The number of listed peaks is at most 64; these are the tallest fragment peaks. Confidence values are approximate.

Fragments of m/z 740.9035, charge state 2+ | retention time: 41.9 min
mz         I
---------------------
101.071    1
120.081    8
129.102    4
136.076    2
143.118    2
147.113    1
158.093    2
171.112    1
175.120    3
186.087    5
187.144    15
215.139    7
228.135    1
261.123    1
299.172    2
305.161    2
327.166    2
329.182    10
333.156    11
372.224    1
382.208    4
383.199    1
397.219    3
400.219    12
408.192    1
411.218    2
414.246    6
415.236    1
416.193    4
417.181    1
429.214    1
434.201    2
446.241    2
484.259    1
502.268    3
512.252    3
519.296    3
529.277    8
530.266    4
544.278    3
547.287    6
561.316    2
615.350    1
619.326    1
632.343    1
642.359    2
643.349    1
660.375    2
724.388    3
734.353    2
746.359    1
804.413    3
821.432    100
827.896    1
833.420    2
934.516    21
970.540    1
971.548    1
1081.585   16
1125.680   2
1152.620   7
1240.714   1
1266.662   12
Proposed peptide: TINAFIPYFPAAR
Probability correct: 99%
Also possible: nothing close
Modifications: none
Formula: C72H105N17O17
Calculated mass: 1479.7874 Da
Precursor mass error: +3.4 ppm
Explained intensity: 86%
Cleavages seen: 9 of 12
Protein match: Ribose-phosphate pyrophosphokinase (Celly_1697, F0RAW5)
Protein positions: 73-85
Species: Cellulophaga lytica
Measured neutral mass: 1479.792 Da
Explained peaks:
y1: 175.120
y4: 414.246
y5: 561.316
y6: 724.388
y7: 821.432
y7++: 411.218
y8: 934.516
y9: 1081.585
y10: 1152.620
y11: 1266.662
b2: 215.139
b3: 329.182
b4: 400.219
b5: 547.287
b6: 660.375
y1-NH3: 158.093
y4-NH3: 397.219
y7-NH3: 804.413
b4-H2O: 382.208
b5-H2O: 529.277
b5-NH3: 530.266
b6-H2O: 642.359
b6-NH3: 643.349
a2: 187.144
a4: 372.224
a5: 519.296
internal NA: 186.087
internal IN: 228.135
internal PY: 261.123
internal INA: 299.172
internal NAF: 333.156
internal PYF: 408.192
internal INAF: 446.241
imm F: 120.081
imm Y: 136.076

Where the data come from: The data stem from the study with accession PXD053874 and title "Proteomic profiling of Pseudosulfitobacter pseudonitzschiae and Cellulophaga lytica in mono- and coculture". Species in the dataset: Cellulophaga lytica and Pseudosulfitobacter pseudonitzschiae. Sample details: material: cells from agar colonies; medium: RMAR agar (1.2% agar). Digestion was done with trypsin. Note that the data were acquired on Orbitrap Exploris 480 with HCD fragmentation.